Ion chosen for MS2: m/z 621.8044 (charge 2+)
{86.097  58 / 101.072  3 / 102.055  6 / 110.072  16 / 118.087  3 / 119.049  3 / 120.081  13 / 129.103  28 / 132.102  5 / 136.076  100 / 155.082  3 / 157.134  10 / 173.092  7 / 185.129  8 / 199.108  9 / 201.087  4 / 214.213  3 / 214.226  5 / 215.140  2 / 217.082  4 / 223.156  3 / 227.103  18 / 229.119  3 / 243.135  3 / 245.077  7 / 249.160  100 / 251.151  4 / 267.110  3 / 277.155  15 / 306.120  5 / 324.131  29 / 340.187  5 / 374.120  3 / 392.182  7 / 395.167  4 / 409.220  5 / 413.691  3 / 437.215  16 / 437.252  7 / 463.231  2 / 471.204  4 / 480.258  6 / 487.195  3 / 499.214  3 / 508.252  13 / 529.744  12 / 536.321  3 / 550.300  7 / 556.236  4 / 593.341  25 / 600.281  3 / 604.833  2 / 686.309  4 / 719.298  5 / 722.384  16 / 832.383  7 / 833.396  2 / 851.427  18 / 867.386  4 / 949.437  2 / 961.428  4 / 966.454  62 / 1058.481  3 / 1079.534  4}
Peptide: YIDEEGVRYV, near certain
Mods: none
Chemical formula: C56H83N13O19
Matched intensity: 59%
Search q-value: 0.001
Taxon: Homo sapiens
Neutral mass: 1241.594 Da
Residues whose order the peaks leave open: R8-Y9
Ion assignments:
136.076  imm. Y
249.160  a2
966.454  y8
86.097  imm. L/I
593.341  y5
851.427  y7
722.384  y6
277.155  b2
392.182  b3
245.077  int(DE)
437.252  y3
102.055  imm. E
1079.534  y9
217.082  int(DE-28)
118.087  y1
374.120  int(DEE)
536.321  y4
229.119  int(ID)

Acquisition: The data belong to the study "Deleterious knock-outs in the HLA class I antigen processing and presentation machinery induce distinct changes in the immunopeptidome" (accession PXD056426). In terms of species, the sample is from Homo sapiens. The sample: strain: HAP1; material: cultured cells; extract: HLA class I immunopeptides (W6/32 immunoprecipitation). No enzymatic digestion preceded the measurement of these peptides. Run on Q Exactive HF, fragmented with HCD.